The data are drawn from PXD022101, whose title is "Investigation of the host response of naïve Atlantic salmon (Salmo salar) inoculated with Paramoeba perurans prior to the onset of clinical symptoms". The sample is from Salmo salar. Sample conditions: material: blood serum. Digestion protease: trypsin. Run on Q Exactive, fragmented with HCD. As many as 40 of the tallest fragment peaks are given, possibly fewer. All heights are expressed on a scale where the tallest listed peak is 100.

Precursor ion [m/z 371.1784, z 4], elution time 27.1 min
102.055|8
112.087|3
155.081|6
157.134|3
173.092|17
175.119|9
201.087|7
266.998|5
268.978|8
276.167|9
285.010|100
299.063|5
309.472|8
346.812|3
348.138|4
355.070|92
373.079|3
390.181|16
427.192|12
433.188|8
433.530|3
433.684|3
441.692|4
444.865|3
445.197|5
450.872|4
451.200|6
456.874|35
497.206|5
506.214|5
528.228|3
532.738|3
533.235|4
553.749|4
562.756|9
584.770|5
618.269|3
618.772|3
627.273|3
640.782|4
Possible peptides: no peptide assigned